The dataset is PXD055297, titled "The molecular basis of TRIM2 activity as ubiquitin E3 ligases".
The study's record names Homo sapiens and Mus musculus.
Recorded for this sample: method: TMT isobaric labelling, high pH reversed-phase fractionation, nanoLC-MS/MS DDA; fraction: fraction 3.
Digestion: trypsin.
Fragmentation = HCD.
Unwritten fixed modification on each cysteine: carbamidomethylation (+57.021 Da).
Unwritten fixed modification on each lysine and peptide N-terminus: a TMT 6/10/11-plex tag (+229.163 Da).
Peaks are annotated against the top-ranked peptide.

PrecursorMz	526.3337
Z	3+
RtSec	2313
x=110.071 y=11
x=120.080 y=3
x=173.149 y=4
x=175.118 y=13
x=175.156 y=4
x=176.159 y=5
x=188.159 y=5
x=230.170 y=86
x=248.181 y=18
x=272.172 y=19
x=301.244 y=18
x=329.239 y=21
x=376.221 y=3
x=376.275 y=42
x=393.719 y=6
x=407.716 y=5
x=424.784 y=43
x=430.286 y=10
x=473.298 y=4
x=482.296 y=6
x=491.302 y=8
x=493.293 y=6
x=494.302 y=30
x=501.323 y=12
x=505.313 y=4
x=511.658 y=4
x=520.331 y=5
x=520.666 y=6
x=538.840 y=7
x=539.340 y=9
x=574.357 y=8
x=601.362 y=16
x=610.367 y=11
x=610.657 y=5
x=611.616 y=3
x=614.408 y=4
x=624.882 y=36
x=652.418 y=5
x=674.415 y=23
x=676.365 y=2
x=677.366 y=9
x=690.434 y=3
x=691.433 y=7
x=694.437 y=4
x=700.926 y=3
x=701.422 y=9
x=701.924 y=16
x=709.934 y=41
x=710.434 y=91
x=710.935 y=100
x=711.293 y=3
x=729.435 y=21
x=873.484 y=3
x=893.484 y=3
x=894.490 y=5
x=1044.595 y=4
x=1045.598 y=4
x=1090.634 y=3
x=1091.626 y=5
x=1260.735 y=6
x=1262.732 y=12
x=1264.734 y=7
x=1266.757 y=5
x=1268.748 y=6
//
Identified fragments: 376.275 = y1, 491.302 = y2, 424.784 = y3^2, 482.296 = y4^2, 538.840 = y5^2, 574.357 = y6^2, 624.882 = y7^2, 329.239 = b1, 430.286 = b2, 501.323 = b3, 614.408 = b4, 729.435 = b5, 601.362 = b7^2, 301.244 = a1, 520.331 = p-H2O^3, 230.170 = whole tag, 520.666 = p-H2O^3 M+1
Peptide call: VTAIDKDK (50%) or VTALDKDK (50%)
Precursor neutral mass: 1575.979 Da